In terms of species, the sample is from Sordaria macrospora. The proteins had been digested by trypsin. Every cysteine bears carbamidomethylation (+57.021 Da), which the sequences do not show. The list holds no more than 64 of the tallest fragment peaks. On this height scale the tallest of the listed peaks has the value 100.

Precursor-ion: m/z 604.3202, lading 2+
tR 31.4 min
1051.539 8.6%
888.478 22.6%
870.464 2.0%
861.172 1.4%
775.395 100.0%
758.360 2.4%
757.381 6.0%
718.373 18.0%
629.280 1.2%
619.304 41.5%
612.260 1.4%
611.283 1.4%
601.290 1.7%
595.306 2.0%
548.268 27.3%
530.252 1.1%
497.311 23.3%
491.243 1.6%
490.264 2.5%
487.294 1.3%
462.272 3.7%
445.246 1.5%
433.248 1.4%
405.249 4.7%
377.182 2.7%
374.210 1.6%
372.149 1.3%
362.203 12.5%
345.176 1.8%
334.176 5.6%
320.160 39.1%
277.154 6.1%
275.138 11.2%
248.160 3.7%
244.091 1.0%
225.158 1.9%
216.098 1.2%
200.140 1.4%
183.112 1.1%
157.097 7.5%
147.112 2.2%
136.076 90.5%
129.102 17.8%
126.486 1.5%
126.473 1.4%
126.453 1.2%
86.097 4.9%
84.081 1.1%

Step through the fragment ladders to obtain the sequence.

Precursor: m/z 604.3202; charge: 2+; neutral mass: 1206.626 Da.

From a start of water plus a proton (19.018), the y ions read from the C-terminal end:
y1 147.112: +128.094 = K
y2 248.160: +101.048 = T
y3 362.203: +114.043 = N
y4 491.243: +129.040 = E
y5 548.268: +57.025 = G
y6 619.304: +71.036 = A
y7 718.373: +99.069 = V
y8 775.395: +57.022 = G
y9 888.478: +113.083 = L/I
y10 1051.539: +163.061 = Y
Subtracting the last y ion from MH+: 156.09 = a gap (could be R, or G + V, in either order)

b ladder, read from the N-terminal end, beginning with a proton (1.007):
b ion 157.097: +156.090 = a gap (could be R, or G + V, in either order)
b ion 320.160: +163.063 = Y
b ion 433.248: +113.088 = L/I
b ion 490.264: +57.016 = G

Sequence with mass gaps: <156.090>YLGVAGENTK. L is written for L/I.

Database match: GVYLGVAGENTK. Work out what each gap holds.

Gap 156.090 -> GV (156.090)
Whole peptide: calculated 1206.624 Da, measured 1206.626.

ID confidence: 0.99
Labelled peaks: immonium K-NH3 (84.081), immonium L/I (86.097), a2 (129.102), immonium Y (136.076), y1 (147.112), b2 (157.097), int NT (216.098), int EN (244.091), y2 (248.160), int YL (277.154), b3 (320.160), int YLG (334.176), y3-NH3 (345.176), y3 (362.203), int AGEN (372.149), a4 (405.249), b4 (433.248), a5 (462.272), b5 (490.264), y4 (491.243), y5-H2O (530.252), y5 (548.268), y6-H2O (601.290), y6 (619.304), y7 (718.373), y8-H2O (757.381), y8-NH3 (758.360), y8 (775.395), y9-H2O (870.464), y9 (888.478), y10 (1051.539)